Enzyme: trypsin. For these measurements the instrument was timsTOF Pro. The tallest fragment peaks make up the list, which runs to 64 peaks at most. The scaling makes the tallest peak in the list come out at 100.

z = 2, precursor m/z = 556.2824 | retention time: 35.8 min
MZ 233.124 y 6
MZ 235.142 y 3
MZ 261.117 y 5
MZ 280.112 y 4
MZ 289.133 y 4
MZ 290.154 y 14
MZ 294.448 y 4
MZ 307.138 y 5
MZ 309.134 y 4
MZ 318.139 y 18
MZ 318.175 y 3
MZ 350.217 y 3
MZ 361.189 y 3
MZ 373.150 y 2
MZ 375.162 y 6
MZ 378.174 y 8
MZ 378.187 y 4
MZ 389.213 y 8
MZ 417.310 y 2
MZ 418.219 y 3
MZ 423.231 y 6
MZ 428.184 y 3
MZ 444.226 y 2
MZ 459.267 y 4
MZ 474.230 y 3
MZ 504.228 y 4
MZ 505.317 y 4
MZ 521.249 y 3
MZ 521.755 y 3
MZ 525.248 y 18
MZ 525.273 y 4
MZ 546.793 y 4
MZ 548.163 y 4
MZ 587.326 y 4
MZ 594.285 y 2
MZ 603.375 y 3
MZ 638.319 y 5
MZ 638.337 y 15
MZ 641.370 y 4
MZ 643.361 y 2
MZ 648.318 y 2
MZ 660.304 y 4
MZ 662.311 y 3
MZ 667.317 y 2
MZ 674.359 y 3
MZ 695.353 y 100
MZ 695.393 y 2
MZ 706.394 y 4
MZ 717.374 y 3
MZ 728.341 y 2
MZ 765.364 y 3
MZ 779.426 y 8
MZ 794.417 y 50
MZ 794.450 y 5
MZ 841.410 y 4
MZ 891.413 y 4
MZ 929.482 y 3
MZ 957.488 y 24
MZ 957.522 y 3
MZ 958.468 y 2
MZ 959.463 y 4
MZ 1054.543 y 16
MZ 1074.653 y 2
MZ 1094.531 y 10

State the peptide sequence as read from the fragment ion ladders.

The precursor has m/z 556.2824 and charge 2+, which gives a neutral mass of 1110.550 Da.

Beginning at water plus a proton (19.018), read the y ions from the C-terminus:
y2 307.138: +288.120 = a gap consistent with C(+57.02) + K
y3 378.187: +71.049 = A
y4 525.248: +147.061 = F
y5 638.337: +113.089 = L/I
y6 695.353: +57.016 = G
y7 794.417: +99.064 = V
y8 957.488: +163.071 = Y
y9 1054.543: +97.055 = P
Going from the last y ion to the whole peptide (MH+): 57.01 = G

Take a proton (1.007) as the start and read the b series from the N-terminus:
b? 318.139: +317.132 = a gap consistent with M + W
b? 474.230: +156.091 = a gap consistent with R, or G + V
b? 587.326: +113.096 = L/I

Combined: GPYVGLFA[288.120]. These steps give only the mass of each gap. Any L could be I.

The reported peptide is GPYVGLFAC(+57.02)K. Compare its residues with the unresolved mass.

288.120 Da is C(+57.02)K, whose residues add up to 288.126.
Whole peptide: calculated 1110.553 Da, measured 1110.550.

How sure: 99%
Assignments:
695.35	y6+
794.42	y7+
957.49	y8+
525.25	y4+
318.14	b3+
1054.54	y9+
638.34	y5+
290.15	a3+
307.14	y2+
289.13	y2-H2O+
378.19	y3+
587.33	b6+
474.23	b5+